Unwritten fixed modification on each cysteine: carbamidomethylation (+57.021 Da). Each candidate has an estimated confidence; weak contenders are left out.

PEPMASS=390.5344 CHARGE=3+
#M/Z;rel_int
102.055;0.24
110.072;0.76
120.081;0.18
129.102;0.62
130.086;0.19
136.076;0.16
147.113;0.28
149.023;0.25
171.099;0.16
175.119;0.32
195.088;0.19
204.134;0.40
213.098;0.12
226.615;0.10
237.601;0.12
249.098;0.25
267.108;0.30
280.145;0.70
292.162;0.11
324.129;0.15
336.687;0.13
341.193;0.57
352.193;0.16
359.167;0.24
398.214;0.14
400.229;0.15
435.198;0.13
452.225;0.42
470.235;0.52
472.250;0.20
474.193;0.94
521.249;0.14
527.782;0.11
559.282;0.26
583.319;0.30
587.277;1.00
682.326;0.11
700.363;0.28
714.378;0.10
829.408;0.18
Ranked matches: {"DSRDLLEHGK": "high, 99%"}
Mods: none; Formula: C48H80N16O18; Theoretical neutral mass: 1168.5836 Da; Precursor mass error: -1.9 ppm; Share of listed intensity explained: 78%; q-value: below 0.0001; Neutral mass: 1168.581 Da
Peak identities:
  587.277 b5
  474.193 b4
  110.072 imm H
  129.102 y1-H2O
  341.193 y3
  470.235 y4
  452.225 y4-H2O
  204.134 y2
  267.108 int(EH)
  583.319 y5
  700.363 b6
  147.113 y1
  559.282 a5
  249.098 int(EH-H2O)
  359.167 b3
  102.055 imm E
  472.250 int(SRDL)
  195.088 int(HG)
  130.086 y1-NH3
  829.408 b7
  171.099 y3²⁺
  352.193 y9³⁺
  324.129 int(EHG)
  237.601 b4²⁺
  292.162 y5²⁺
  527.782 y9²⁺
  226.615 y4-H2O²⁺

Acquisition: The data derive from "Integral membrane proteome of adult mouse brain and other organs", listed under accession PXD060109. Sampled organism(s): Mus musculus. Experimental condition: genotype: wild type; material: skeletal muscle; extract: integral membrane fraction (carbonate-extracted); time: adult. Proteolysis: trypsin.